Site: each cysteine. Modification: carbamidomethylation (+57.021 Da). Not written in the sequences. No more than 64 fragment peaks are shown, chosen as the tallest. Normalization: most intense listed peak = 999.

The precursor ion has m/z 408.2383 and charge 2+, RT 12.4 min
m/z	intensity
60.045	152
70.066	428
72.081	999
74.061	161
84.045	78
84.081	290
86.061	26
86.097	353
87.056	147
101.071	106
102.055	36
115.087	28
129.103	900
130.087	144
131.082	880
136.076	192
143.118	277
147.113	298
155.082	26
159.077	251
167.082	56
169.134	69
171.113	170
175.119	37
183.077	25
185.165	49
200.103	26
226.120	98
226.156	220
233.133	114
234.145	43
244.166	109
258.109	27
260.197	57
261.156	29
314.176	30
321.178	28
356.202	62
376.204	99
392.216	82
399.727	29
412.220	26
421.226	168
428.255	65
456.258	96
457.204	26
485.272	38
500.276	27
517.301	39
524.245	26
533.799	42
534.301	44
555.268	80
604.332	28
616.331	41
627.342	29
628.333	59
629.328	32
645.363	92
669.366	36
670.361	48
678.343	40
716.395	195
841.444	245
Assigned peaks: 147.113 [y1 +K] | 260.197 [y2 +I] | 517.301 [y4 +QE] | 645.363 [y5 +Q] | 716.395 [y6 +A] | 171.113 [b2 +VA] | 129.103 [y1-H2O] | 130.087 [y1-NH3] | 500.276 [y4-NH3] | 627.342 [y5-H2O] | 628.333 [y5-NH3] | 314.176 [y5-H2O(2+)] | 143.118 [a2] | 457.204 [internal AQQE] | 72.081 [imm(V)] | 84.045 [imm(E-H2O)] | 84.081 [imm(K-NH3)] | 86.097 [imm(L/I)] | 101.071 [imm(Q)] | 102.055 [imm(E)]
Putative peptide: VAQQEIK
Match confidence: 99%
PTMs: none
Chemical formula: C35H62N10O12
Monoisotopic mass: 814.4549 Da
Precursor error: +8.8 ppm
Protein match: Inositol 1,4,5-trisphosphate-gated calcium channel ITPR1 (Itpr1, P11881)
Protein's organism: Mus musculus

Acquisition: The sample originates from Mus musculus. Sample details: material: brain tryptic digest; dose: 100 ng peptide injected. Protease used: trypsin. These are HCD spectra acquired on Q Exactive.